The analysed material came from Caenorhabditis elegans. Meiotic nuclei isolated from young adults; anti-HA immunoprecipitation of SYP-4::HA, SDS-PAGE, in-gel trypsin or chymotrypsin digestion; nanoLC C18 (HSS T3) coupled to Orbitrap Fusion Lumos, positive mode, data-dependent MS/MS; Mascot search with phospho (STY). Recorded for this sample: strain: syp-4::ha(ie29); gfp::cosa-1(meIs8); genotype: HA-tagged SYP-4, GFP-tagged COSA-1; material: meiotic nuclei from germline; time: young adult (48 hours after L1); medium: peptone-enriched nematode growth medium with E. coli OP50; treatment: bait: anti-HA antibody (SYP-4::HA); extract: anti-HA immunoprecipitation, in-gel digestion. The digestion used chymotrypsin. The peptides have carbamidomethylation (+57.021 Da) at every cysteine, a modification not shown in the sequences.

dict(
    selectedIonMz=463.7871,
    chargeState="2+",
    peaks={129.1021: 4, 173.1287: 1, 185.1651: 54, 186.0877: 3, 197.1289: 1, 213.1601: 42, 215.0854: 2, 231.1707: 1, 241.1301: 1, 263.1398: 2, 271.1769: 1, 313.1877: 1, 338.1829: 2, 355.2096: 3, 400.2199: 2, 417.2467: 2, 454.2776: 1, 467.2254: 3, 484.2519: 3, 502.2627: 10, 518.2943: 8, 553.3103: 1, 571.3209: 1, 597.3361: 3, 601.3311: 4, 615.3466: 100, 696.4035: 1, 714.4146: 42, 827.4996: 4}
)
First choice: VIVPTREL
Certainty: moderate, 75%
Other contenders: VLVPTREL [very weak, 25%]
Measured neutral mass: 925.560 Da
Explained peaks under the best match:
y3 +REL: 417.2467
y4 +T: 518.2943
y5 +P: 615.3466
y6 +V: 714.4146
y7 +I: 827.4996
b2 +VI: 213.1601
y3-NH3: 400.2199
y5-H2O: 597.3361
y6-H2O: 696.4035
a2: 185.1651
internal VP: 197.1289
internal PTR: 355.2096
internal VPTR: 454.2776
internal PTRE: 484.2519